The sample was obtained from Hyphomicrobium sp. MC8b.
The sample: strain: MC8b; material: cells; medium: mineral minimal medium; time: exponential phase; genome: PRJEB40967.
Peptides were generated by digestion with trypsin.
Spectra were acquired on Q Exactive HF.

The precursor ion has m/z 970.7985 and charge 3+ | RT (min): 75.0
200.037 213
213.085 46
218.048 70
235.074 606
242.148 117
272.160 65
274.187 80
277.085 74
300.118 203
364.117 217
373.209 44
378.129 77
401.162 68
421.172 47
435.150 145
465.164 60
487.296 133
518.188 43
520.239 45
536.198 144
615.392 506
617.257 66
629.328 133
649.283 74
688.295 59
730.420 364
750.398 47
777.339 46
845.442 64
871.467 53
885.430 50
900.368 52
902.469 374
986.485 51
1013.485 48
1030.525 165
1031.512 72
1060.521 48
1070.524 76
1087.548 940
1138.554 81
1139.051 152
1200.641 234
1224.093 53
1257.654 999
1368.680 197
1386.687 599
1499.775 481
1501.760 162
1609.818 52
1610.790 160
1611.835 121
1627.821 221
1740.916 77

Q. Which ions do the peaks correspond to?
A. 274.187 -> y2 | 487.296 -> y4 | 615.392 -> y5 | 730.420 -> y6 | 845.442 -> y7 | 902.469 -> y8 | 1030.525 -> y9 | 1087.548 -> y10 | 1200.641 -> y11 | 1257.654 -> y12 | 629.328 -> y12(2+) | 1386.687 -> y13 | 1499.775 -> y14 | 750.398 -> y14(2+) | 1627.821 -> y15 | 1740.916 -> y16 | 1138.554 -> y21(2+) | 235.074 -> b2 | 364.117 -> b3 | 465.164 -> b4 | 885.430 -> y8-NH3 | 1070.524 -> y10-NH3 | 1368.680 -> y13-H2O | 1609.818 -> y15-H2O | 1610.790 -> y15-NH3 | 300.118 -> b3-CH4SO | 617.257 -> b6-H2O | 242.148 -> internal IQ | 272.160 -> internal TGL | 277.085 -> internal M[Oxidation]E | 373.209 -> internal TGLT | 378.129 -> internal M[Oxidation]ET | 421.172 -> internal TGFD | 435.150 -> internal M[Oxidation]ETG | 1139.051 -> y21(2+) isotope

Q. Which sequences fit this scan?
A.
  SM[Oxidation]ETGLTGFDDIQLEGIGQGDDKNVVR, firm